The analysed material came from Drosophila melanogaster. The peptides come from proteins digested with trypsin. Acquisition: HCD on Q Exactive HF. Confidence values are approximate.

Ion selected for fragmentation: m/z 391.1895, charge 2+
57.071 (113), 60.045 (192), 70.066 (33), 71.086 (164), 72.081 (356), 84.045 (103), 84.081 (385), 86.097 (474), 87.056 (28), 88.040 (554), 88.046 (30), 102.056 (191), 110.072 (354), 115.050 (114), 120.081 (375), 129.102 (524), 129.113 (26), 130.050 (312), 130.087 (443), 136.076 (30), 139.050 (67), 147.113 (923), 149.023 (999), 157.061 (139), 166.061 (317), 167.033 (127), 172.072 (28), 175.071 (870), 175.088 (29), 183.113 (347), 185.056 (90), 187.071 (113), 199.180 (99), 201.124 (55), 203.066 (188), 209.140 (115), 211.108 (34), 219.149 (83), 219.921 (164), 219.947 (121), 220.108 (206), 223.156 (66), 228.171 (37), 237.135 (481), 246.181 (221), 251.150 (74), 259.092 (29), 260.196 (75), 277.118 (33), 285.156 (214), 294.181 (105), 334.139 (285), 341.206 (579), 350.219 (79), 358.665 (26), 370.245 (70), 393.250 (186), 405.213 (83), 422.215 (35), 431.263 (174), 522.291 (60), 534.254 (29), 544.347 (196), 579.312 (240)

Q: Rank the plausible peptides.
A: DSGEFVK
Match confidence: high
Runners-up: nothing close

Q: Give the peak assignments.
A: {"imm(S)": 60.05, "imm(V)": 72.08, "imm(E-18)": 84.05, "imm(K-17)": 84.08, "a1": 88.04, "imm(E)": 102.06, "imm(F)": 120.08, "y1-18": 129.10, "y1-17": 130.09, "y1": 147.11, "a2": 175.07, "b2-18": 185.06, "b2": 203.07, "y2-18": 228.17, "y2": 246.18, "int. GEF": 334.14, "y3": 393.25, "y4": 522.29, "y5": 579.31}

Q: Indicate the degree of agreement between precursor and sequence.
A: The expected m/z is 391.1900, making the error -1.2 ppm.

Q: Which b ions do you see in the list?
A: b2.